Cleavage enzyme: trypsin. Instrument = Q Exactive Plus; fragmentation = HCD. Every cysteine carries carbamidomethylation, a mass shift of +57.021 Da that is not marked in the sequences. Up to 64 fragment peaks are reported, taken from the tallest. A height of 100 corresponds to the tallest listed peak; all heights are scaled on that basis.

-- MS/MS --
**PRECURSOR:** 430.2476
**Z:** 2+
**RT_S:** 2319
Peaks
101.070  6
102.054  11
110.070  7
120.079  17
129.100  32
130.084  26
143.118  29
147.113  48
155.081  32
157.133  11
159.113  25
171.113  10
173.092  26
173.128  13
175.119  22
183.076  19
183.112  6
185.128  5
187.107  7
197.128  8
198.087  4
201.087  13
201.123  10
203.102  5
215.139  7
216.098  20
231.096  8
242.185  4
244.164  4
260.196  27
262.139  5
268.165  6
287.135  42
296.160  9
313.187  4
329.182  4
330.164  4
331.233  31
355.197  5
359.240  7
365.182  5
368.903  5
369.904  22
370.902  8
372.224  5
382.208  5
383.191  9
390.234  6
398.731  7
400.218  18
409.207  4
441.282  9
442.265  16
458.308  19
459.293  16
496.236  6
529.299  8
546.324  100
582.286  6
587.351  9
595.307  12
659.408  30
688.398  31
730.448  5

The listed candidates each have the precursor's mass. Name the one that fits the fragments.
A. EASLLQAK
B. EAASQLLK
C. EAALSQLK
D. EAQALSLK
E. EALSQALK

Chosen: E (EALSQALK).

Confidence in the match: 99%
Peak identities:
147.11,y1
260.20,y2
331.23,y3
459.29,y4
546.32,y5
659.41,y6
730.45,y7
201.09,b2
129.10,y1-H2O
130.08,y1-NH3
242.19,y2-H2O
441.28,y4-H2O
442.27,y4-NH3
529.30,y5-NH3
183.08,b2-H2O
296.16,b3-H2O
383.19,b4-H2O
582.29,b6-H2O
102.05,a1
173.09,a2
157.13,internal AL-CO
173.13,internal LS-CO
183.11,internal LS-H2O
185.13,internal AL
198.09,internal SQ-H2O
201.12,internal LS
216.10,internal SQ
287.14,internal SQA
313.19,internal QAL
329.18,internal LSQ
400.22,internal ALSQ
101.07,imm. Q